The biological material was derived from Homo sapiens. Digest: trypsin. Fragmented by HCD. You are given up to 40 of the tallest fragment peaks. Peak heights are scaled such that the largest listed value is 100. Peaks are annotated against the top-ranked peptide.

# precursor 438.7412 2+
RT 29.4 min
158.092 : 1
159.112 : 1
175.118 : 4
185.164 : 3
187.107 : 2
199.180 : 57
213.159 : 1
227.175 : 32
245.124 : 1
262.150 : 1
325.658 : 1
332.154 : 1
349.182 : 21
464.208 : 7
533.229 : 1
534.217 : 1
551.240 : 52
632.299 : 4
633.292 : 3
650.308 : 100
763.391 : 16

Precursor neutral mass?
875.468 Da, from (m/z − 1.00728) × 2.

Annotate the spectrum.
y6 650.308
a2 199.180
y5 551.240
b2 227.175
y3 349.182
y7 763.391
y4 464.208
y6-H2O 632.299
y1 175.118
internal-LV-CO 185.164
internal-VS 187.107
y3-NH3 332.154
y2-NH3 245.124
y5-NH3 534.217
y1-NH3 158.092
y5-H2O 533.229
y6++ 325.658
internal-LV 213.159
y2 262.150
internal-VS-CO 159.112

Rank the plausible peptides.
#1 LLVSDSSR | high, 99%

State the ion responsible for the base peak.
The peak at m/z 650.308 is y6: the last 6 residues (VSDSSR), charge 1+.

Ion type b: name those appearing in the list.
b2.

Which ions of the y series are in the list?
y1, y2, y3, y4, y5, y6 and y7.

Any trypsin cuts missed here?
None.